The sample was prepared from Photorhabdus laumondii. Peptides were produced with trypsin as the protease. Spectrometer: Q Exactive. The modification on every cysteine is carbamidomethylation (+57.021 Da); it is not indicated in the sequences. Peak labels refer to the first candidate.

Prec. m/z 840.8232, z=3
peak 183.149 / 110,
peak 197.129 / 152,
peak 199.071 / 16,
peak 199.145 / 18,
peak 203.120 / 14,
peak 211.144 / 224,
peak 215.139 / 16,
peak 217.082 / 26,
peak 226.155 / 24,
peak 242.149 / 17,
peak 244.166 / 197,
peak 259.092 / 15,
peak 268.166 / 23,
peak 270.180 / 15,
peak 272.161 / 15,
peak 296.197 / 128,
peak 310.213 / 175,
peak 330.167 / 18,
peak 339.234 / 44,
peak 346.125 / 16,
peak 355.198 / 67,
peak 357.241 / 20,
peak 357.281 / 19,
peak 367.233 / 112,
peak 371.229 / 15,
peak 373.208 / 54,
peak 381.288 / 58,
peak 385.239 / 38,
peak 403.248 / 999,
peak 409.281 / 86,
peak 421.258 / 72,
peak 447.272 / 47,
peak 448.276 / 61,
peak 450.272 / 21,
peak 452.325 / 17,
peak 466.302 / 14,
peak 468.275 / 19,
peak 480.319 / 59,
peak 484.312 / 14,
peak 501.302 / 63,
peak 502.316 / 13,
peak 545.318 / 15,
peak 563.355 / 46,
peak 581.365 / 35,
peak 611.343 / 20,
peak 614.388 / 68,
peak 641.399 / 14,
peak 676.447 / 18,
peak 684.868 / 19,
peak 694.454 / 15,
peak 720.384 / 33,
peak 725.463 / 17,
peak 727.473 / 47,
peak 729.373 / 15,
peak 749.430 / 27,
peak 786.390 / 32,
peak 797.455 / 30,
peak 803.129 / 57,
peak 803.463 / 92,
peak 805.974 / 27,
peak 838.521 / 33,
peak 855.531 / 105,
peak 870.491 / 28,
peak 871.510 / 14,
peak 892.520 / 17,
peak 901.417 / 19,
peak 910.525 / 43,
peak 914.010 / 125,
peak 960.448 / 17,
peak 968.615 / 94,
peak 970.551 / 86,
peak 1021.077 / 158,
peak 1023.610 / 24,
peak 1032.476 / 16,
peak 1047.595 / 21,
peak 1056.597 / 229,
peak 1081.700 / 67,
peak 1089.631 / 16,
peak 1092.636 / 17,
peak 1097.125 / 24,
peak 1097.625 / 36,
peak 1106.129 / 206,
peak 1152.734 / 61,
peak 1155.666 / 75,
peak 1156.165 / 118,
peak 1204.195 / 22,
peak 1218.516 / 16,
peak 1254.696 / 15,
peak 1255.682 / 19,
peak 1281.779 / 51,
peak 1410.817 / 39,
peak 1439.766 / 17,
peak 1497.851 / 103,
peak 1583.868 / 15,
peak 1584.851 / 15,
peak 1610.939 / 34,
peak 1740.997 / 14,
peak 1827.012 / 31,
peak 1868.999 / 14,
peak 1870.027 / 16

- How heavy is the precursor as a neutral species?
  The value is 2519.448 Da, the product of (m/z − 1.00728) and 3.

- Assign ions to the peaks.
  y2 +PK 244.166 | y3 +E 373.208 | y4 +K 501.302 | y5 +L 614.388 | y6 +I 727.473 | y7 +Q 855.531 | y8 +I 968.615 | y9 +L 1081.700 | y10 +A 1152.734 | y11 +E 1281.779 | y11²⁺ 641.399 | y12 +E 1410.817 | y13 +S 1497.851 | y13²⁺ 749.430 | y14 +L 1610.939 | y14²⁺ 805.974 | y15²⁺ +E 870.491 | y16 +S 1827.012 | y16²⁺ 914.010 | y17²⁺ +L 970.551 | y18²⁺ +T 1021.077 | y19²⁺ +A 1056.597 | y20²⁺ +V 1106.129 | y21²⁺ +V 1155.666 | y22²⁺ +P 1204.195 | y22³⁺ 803.129 | b2 +LP 211.144 | b3 +V 310.213 | b4 +V 409.281 | b5 +A 480.319 | b6 +T 581.365 | b7 +L 694.454 | b9 +SE 910.525 | b10 +L 1023.610 | b14 1439.766 | y2-H2O 226.155 | y3-H2O 355.198 | y4-H2O²⁺ 242.149 | y14-NH3²⁺ 797.455 | y19-H2O²⁺ 1047.595 | y20-H2O²⁺ 1097.125 | y20-NH3²⁺ 1097.625 | b6-H2O 563.355 | b7-H2O 676.447 | b9-H2O 892.520 | b11-H2O 1092.636 | a2 183.149 | a4 381.288 | a5 452.325 | internal-PV 197.129 | internal-SE-H2O 199.071 | internal-VV 199.145 | internal-TL 215.139 | internal-SE 217.082 | internal-EE 259.092 | internal-VVA 270.180 | internal-VAT 272.161 | internal-PVV 296.197 | internal-LSE 330.167 | internal-SEE 346.125 | internal-PVVA 367.233 | internal-LKE 371.229 | internal-VATL 385.239 | internal-LKEP 468.275 | internal-ILKE 484.312 | y22³⁺ isotope 803.463 | y21²⁺ isotope 1156.165

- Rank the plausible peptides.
  LPVVATLSELSEEALIQILKEPK - 99%